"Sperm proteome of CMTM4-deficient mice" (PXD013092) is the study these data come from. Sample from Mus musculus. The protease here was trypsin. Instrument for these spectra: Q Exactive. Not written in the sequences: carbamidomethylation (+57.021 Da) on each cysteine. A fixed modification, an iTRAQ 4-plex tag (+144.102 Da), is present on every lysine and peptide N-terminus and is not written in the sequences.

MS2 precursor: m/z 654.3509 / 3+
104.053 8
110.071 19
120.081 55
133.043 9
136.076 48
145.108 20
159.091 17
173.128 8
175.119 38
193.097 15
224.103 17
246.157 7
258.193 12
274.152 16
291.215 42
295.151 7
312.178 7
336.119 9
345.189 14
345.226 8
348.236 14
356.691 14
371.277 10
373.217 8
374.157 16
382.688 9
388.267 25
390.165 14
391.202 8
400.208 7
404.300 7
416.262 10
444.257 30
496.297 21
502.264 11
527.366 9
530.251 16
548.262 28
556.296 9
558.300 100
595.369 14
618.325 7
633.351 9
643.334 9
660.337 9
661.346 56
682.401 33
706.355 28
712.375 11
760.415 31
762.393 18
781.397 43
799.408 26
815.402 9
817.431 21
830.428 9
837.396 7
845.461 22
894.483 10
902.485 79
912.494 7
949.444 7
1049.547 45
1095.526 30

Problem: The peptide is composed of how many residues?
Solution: Its length is 17 residues.

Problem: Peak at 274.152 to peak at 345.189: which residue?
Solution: The gap amounts to 71.037; the matching residue is alanine (A) at residue mass 71.037.

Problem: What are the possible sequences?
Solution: EAVNPGSLFGYSVALHR
Probability correct: 99%

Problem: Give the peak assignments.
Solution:
110.071 H immonium
120.081 F immonium
136.076 Y immonium
145.108 cleaved tag
175.119 y1
246.157 a1
274.152 b1
295.151 y2-NH3
312.178 y2
345.189 b2
416.262 a3
444.257 b3
496.297 y4
502.264 int PGSLF
558.300 b4
595.369 y5
682.401 y6
712.375 b6
781.397 b7-H2O
799.408 b7
845.461 y7
894.483 b8-H2O
902.485 y8
912.494 b8
1049.547 y9

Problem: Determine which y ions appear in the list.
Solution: y1, y2, y4, y5, y6, y7, y8 and y9.

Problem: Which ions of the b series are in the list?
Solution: b1, b2, b3, b4, b6, b7 and b8.